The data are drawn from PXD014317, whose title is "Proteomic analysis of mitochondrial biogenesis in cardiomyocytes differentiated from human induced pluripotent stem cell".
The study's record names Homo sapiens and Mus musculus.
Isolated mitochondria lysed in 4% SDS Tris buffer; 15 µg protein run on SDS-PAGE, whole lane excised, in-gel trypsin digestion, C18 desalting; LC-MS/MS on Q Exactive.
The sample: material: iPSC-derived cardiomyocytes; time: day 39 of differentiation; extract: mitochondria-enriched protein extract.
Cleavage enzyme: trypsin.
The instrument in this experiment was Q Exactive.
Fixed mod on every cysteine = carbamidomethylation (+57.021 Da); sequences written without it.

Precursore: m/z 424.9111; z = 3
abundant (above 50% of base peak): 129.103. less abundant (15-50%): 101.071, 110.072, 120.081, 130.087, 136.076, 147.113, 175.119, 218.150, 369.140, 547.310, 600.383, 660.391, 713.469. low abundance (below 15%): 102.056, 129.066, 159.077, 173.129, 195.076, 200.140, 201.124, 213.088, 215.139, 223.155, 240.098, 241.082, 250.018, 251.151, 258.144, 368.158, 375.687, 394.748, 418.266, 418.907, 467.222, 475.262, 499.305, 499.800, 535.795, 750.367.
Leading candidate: QEQVKIESLAK, probability 99%
Modifications: none | Chemical formula: C55H97N15O19 | Calculated monoisotopic mass: 1271.7085 Da | From protein: MICOS complex subunit MIC60 (IMMT, Q16891) | Protein's organism: Homo sapiens | Measured neutral mass: 1271.711 Da | Stretches of unproven order: Q1-V4, S8-L9
Matched peaks:
m/z 147.113: y1
m/z 218.150: y2
m/z 418.266: y4
m/z 547.310: y5
m/z 660.391: y6
m/z 394.748: y7^2
m/z 129.103: y1-H2O
m/z 130.087: y1-NH3
m/z 200.140: y2-H2O
m/z 201.124: y2-NH3
m/z 499.305: y9-H2O^2
m/z 499.800: y9-NH3^2
m/z 240.098: b2-H2O
m/z 241.082: b2-NH3
m/z 368.158: b3-H2O
m/z 369.140: b3-NH3
m/z 467.222: b4-H2O
m/z 101.071: a1
m/z 418.907: precursor-H2O^3
m/z 102.056: immonium E